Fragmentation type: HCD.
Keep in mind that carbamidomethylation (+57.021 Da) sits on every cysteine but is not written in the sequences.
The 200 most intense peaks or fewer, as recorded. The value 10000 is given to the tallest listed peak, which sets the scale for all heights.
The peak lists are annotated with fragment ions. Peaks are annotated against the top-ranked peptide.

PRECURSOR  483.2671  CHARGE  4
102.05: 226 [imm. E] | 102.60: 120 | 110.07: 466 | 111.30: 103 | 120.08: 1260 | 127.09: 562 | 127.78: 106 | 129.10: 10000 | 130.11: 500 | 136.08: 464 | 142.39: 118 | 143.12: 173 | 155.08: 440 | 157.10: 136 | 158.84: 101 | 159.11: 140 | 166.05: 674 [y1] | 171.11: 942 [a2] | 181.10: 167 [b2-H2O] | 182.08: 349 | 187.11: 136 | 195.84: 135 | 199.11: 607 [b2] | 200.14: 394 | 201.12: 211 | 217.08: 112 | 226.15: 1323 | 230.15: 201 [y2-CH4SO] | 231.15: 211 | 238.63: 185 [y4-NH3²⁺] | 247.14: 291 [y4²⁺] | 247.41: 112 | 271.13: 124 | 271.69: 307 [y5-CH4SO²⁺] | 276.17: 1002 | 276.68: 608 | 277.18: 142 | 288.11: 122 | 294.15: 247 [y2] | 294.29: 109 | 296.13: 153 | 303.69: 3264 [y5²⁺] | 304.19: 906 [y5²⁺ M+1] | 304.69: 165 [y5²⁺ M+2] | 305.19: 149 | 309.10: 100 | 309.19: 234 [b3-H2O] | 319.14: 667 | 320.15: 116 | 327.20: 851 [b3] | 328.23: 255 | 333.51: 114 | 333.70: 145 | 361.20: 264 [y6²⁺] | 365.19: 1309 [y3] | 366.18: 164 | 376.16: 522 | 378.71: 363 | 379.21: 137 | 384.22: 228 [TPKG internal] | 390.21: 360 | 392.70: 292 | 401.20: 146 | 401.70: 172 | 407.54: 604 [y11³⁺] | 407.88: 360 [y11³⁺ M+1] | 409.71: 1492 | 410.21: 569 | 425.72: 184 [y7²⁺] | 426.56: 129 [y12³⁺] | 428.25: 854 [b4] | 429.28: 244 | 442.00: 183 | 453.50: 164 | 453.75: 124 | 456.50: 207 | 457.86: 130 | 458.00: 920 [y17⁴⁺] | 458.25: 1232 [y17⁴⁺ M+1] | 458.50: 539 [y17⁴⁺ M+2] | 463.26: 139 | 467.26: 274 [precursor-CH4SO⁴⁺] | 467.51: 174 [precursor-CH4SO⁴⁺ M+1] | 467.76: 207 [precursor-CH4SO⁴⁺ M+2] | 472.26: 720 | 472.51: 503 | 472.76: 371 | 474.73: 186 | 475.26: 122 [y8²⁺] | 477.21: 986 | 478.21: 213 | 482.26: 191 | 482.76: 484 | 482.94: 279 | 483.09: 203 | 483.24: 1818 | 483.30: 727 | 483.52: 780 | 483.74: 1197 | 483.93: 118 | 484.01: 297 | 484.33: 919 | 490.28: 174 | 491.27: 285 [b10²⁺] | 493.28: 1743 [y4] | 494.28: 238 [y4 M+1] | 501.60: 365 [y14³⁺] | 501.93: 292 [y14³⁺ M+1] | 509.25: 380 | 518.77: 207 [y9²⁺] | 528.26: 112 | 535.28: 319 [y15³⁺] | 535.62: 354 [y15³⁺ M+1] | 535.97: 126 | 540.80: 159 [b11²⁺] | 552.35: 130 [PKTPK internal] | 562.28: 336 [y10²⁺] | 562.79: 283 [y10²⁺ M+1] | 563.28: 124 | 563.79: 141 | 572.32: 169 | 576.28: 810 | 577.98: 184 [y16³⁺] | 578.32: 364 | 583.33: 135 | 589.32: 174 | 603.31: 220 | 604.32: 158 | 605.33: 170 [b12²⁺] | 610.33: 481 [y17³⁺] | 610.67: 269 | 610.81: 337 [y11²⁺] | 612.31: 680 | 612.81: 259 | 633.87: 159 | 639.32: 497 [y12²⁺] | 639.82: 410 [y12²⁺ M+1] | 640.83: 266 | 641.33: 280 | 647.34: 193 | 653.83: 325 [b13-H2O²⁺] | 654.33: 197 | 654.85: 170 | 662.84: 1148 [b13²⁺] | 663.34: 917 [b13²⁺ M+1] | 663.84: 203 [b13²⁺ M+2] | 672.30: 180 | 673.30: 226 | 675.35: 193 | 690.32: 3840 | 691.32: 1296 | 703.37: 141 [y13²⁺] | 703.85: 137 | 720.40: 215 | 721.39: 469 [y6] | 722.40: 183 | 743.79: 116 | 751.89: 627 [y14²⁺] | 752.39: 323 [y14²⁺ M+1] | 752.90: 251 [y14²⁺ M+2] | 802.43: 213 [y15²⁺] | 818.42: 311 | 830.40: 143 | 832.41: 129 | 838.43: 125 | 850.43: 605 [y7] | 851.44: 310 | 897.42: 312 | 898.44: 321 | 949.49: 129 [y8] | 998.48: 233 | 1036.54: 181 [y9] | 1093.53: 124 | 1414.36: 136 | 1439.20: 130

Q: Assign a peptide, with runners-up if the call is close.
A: TPKTPKGPSSVEDIKAKM(+15.99)
P(correct): 0.90